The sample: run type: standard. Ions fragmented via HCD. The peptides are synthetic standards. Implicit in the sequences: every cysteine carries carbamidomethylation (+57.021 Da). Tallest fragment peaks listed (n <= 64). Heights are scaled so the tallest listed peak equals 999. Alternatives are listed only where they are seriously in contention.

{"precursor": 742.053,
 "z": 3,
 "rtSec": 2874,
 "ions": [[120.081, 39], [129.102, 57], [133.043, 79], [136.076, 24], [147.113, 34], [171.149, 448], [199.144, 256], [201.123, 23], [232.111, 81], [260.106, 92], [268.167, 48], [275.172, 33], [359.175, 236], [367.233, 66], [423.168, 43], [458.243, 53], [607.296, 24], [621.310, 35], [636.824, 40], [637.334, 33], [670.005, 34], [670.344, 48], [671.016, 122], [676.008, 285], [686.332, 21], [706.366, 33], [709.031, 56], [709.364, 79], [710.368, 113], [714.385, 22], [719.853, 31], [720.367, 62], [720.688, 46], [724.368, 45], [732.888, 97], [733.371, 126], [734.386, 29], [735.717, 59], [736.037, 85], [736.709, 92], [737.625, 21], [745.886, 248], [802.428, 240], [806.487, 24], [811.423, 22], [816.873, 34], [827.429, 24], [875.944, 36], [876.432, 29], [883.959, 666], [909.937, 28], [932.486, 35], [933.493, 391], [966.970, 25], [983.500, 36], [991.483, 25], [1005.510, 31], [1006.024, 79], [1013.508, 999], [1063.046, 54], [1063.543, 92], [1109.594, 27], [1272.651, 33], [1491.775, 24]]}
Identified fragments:
- y1, 147.113
- y2, 275.172
- y6, 806.487
- y9, 1109.594
- y10, 1272.651
- y11++, 710.368
- y12++, 745.886
- y13++, 802.428
- y14++, 883.959
- y15++, 933.493
- y16++, 1013.508
- y16+++, 676.008
- y17++, 1063.046
- y17+++, 709.031
- b2, 199.144
- b3, 359.175
- b4, 458.243
- b5, 621.310
- b6, 734.386
- y1-H2O, 129.102
- a2, 171.149
- internal VC-CO, 232.111
- internal VC, 260.106
- internal CVY, 423.168
- immonium F, 120.081
- immonium C(cam), 133.043
- immonium Y, 136.076
- y17+++ 13C, 709.364
- y17++ 13C, 1063.543
Best candidate: VVCVYIAFYSTDYRLVQK, 0.99
Mods: only the fixed ones
Molecular formula: C104H158N24O28S
Theoretical neutral mass: 2223.1398 Da
Matched intensity: 75%
Measured neutral mass: 2223.137 Da
Order not shown by the fragments: S10-D12, Y13-V16